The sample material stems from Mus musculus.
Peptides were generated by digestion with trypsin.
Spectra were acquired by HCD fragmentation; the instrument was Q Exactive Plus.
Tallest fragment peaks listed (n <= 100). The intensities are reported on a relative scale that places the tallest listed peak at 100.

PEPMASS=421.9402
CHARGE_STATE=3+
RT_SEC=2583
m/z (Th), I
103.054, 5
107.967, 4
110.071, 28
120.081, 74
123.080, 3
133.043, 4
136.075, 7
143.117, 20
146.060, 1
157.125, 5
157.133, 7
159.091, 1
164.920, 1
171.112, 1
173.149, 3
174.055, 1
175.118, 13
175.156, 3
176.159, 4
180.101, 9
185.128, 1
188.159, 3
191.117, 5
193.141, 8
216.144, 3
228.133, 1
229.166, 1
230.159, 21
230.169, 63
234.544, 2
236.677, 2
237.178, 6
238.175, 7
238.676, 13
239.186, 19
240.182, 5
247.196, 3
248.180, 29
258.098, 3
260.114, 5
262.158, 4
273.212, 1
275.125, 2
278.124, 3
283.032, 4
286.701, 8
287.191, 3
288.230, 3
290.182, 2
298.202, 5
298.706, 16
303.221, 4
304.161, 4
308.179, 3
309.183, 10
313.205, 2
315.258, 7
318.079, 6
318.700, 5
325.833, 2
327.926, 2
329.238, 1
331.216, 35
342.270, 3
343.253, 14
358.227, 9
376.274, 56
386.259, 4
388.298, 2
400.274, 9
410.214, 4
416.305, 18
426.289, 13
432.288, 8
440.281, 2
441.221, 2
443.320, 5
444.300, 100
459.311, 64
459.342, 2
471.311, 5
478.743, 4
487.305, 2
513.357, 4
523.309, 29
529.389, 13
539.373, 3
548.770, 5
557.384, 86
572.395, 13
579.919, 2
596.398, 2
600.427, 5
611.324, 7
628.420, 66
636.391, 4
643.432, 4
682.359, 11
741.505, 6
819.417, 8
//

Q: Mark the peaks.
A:
376.274,y1
523.309,y2
262.158,y2++
636.391,y3
318.700,y3++
331.216,b1
444.300,b2
557.384,b3
628.420,b4
741.505,b5
459.311,y2-CH4SO
230.159,y2-CH4SO++
572.395,y3-CH4SO
286.701,y3-CH4SO++
643.432,y4-CH4SO
426.289,b2-H2O
539.373,b3-H2O
303.221,a1
416.305,a2
529.389,a3
600.427,a4
230.169,cleaved tag

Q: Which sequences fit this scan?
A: (+229.16)-TILALM(+15.99)K(+229.16) 0.99

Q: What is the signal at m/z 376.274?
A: m/z 376.274 is y1: the last residue (K), charge 1+.

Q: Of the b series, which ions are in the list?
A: b1, b2, b3, b4 and b5.